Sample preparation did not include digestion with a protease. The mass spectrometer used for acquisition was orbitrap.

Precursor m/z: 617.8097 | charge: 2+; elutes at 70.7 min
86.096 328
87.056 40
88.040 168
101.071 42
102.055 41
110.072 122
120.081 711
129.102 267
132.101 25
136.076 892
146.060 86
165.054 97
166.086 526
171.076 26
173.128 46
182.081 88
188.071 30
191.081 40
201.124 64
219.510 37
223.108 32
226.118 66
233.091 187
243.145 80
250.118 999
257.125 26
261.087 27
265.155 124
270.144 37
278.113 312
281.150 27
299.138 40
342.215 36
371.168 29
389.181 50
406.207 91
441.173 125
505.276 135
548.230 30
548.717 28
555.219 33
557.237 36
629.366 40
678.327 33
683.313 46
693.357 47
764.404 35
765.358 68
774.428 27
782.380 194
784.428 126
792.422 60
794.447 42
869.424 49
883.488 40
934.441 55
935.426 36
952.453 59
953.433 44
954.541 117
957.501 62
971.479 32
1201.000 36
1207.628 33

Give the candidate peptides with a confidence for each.
NYYNKVSTVF
Probability: 0.99

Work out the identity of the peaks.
[(87.056, "a1"), (120.081, "immonium F"), (136.076, "immonium Y"), (166.086, "y1"), (173.128, "int(TV-CO)"), (201.124, "int(TV)"), (243.145, "int(NK)"), (250.118, "a2"), (261.087, "b2-NH3"), (265.155, "y2"), (278.113, "b2"), (342.215, "int(NKV)"), (406.207, "int(YNK)"), (441.173, "b3"), (505.276, "int(YNKV)"), (555.219, "b4"), (683.313, "b5"), (765.358, "b6-NH3"), (782.380, "b6"), (794.447, "y7"), (952.453, "b8-H2O"), (953.433, "b8-NH3"), (957.501, "y8")]

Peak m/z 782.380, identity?
The signal at m/z 782.380 corresponds to b6, namely the first 6 residues (NYYNKV), charge 1+.

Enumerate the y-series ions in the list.
y1, y2, y7 and y8.

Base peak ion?
Ion: a2. m/z: 250.118. Corresponds to the first 2 residues (NY), charge 1+, minus CO.

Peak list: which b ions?
b2, b3, b4, b5 and b6.